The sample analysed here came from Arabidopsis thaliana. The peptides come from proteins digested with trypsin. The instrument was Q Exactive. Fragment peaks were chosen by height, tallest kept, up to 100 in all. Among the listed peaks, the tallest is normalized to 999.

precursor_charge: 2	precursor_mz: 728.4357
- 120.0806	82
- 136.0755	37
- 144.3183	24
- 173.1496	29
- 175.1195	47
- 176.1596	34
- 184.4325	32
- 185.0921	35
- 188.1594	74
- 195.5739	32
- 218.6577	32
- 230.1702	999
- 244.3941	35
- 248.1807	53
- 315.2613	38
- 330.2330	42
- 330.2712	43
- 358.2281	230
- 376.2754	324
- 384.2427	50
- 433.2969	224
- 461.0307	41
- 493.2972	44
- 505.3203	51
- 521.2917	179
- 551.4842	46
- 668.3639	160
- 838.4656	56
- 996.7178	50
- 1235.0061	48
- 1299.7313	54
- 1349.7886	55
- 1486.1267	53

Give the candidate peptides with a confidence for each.
(tmt)-QYFLGLEK(tmt) (prob. 99%)

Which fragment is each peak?
y_1 = 376.2754, y_2 = 505.3203, b_1 = 358.2281, b_2 = 521.2917, b_3 = 668.3639, b_5 = 838.4656, a_1 = 330.2330, a_2 = 493.2972, F immonium = 120.0806, Y immonium = 136.0755, cleaved tag = 230.1702

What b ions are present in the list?
b1, b2, b3 and b5.

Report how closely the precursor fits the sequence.
The calculated m/z is 728.4342, so the error is +2.0 ppm.

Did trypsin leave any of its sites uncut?
None.

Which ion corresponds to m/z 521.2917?
Ion b_2 is the peak at m/z 521.2917: the first 2 residues (QY), charge 1+.